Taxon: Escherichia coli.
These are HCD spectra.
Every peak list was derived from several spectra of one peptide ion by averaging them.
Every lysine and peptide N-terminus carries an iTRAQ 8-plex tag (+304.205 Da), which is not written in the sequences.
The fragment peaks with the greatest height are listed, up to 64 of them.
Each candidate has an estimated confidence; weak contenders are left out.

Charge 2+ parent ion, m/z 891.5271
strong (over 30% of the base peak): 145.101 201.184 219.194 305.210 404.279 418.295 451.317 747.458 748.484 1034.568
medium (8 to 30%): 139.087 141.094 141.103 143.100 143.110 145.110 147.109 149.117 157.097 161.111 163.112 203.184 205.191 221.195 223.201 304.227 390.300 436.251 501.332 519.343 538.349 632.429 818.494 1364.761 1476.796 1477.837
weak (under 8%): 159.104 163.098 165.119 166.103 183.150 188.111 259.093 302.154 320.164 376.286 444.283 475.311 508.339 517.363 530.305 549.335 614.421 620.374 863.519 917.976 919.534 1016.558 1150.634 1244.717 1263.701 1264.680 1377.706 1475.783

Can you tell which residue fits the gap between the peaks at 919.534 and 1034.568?
Delta = 115.034; match: aspartate (D) (residue mass 115.027).

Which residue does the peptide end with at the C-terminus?
Lysine (K)

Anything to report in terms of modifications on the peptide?
None to report.

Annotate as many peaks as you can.
whole tag 305.210
a1 390.300
b1 418.295
y1 451.317
b2-H2O 501.332
b2 519.343
y2 538.349
b3-H2O 614.421
b3 632.429
b4 747.458
y4 748.484
b5 818.494
y5 863.519
b6 919.534
b7-H2O 1016.558
b7 1034.568
y8 1150.634
b9 1244.717
y9 1263.701
y10 1364.761

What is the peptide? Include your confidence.
LTLDATDPLSK - 0.99

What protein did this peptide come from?
Periplasmic nitrate reductase (napA, P33937), residues 804 to 814.

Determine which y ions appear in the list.
y1, y2, y4, y5, y8, y9 and y10.